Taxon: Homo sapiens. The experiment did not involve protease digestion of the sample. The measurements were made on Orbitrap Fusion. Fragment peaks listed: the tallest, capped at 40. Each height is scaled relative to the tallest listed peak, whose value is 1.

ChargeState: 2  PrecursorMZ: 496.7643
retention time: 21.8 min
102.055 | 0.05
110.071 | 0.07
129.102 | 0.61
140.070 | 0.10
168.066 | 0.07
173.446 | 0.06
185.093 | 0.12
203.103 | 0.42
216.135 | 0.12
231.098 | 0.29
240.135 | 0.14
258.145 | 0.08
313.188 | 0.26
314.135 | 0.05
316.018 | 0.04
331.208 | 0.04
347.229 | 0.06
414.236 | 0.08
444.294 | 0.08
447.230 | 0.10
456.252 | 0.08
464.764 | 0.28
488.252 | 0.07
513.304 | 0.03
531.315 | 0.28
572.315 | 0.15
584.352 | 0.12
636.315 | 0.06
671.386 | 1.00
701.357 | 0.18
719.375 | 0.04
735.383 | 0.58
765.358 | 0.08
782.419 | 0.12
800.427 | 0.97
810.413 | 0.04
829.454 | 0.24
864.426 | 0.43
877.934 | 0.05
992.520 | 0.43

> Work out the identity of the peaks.
* 331.208 = y3 +GRV
* 444.294 = y4 +L
* 735.383 = y7 +SGM[Oxidation]
* 864.426 = y8 +E
* 258.145 = b2 +KE
* 584.352 = y6-CH4SO
* 671.386 = y7-CH4SO
* 800.427 = y8-CH4SO
* 240.135 = b2-H2O
* 464.764 = precursor-CH4SO(2+)
* 488.252 = precursor-NH3(2+)
* 992.520 = precursor
* 102.055 = imm(E)

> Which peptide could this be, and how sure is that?
KESGM[Oxidation]LGRV
Match probability: 99%

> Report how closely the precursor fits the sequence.
By calculation the m/z is 496.7633, which means an error of +2.0 ppm.